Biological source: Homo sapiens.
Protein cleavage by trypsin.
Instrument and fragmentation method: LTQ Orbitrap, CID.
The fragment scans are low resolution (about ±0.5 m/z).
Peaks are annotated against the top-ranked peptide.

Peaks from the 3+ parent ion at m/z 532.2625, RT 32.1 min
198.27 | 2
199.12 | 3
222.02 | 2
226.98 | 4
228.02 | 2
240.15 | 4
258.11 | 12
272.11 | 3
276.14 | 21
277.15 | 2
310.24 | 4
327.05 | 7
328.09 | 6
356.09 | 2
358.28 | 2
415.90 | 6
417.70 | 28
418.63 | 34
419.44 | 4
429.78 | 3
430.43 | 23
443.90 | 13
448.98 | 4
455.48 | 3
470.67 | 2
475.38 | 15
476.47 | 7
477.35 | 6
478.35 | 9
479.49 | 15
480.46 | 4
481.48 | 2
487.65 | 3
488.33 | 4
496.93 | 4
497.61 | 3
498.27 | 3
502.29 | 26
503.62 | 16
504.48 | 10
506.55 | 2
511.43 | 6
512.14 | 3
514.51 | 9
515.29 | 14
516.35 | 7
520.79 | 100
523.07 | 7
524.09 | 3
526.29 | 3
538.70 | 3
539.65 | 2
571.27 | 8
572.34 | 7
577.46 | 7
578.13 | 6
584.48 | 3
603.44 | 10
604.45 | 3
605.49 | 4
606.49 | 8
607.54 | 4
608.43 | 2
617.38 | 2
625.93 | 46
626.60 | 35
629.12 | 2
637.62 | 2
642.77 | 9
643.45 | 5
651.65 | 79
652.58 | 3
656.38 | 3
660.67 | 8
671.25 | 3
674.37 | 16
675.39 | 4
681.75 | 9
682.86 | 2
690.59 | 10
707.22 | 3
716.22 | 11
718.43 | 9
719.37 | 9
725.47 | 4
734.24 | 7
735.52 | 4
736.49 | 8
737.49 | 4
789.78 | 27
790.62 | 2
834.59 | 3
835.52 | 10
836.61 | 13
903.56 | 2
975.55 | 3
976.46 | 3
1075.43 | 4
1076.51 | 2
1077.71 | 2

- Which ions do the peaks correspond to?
  651.65 (b11-H2O++); 625.93 (y10++); 417.70 (y10+++); 502.29 (y4); 430.43 (y7++); 276.14 (y2); 503.62 (y8++); 674.37 (y6); 258.11 (y2-H2O); 603.44 (y5); 690.59 (y11++); 718.43 (b6-H2O); 736.49 (b6); 675.39 (y6 13C); 737.49 (b6 13C); 604.45 (y5 13C)

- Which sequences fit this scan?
  QSEPFFK(cam)ATPEEK - fairly confident, 90%

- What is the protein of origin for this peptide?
  Glucose-6-phosphate 1-dehydrogenase (G6PD, P11413), residues 83 to 95.

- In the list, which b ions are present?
  b6.

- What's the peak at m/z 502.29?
  The annotation at m/z 502.29 is y4, which stands for the last 4 residues (PEEK), charge 1+.

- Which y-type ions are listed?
  y2, y4, y5, y6, y7, y8, y10 and y11.